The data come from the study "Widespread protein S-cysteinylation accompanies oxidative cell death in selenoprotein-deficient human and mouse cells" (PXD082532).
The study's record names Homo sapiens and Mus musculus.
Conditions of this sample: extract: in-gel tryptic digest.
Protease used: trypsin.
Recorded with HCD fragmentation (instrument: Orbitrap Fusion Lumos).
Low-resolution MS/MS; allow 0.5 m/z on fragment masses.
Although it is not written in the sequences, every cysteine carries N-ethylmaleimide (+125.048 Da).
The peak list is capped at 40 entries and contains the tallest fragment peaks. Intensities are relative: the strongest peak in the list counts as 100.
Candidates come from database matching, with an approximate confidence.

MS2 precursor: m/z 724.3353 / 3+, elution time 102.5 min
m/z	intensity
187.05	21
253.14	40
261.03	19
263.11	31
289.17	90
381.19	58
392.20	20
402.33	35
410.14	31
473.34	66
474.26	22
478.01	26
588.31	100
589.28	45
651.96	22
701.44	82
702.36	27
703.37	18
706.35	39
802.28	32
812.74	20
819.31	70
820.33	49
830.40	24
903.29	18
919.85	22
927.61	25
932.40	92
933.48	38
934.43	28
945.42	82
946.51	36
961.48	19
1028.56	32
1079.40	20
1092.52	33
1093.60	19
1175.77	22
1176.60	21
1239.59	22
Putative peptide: DHQPCIIFM(ox)DEIDAIGGR - almost certain
Calculated monoisotopic mass: 2169.9823 Da; Precursor mass error: +0.8 ppm; Matched intensity: 74%; Protein: 26S proteasome regulatory subunit 10B (PSMC6, P62333); Protein positions: 224-241; Protein's organism: Homo sapiens; Observed mass: 2169.984 Da
Ions assigned:
| m/z | ion |
|---|---|
| 289.17 | y3 |
| 402.33 | y4 |
| 473.34 | y5 |
| 588.31 | y6 |
| 701.44 | y7 |
| 830.40 | y8 |
| 945.42 | y9 |
| 1092.52 | y10 |
| 1239.59 | y11 |
| 1028.56 | y17^2 |
| 253.14 | b2 |
| 381.19 | b3 |
| 706.35 | b5 |
| 819.31 | b6 |
| 410.14 | b6^2 |
| 932.40 | b7 |
| 1079.40 | b8 |
| 961.48 | b16-H2O^2 |
| 474.26 | y5+i |
| 589.28 | y6+i |
| 702.36 | y7+i |
| 933.48 | b7+i |
| 946.51 | y9+i |
| 1093.60 | y10+i |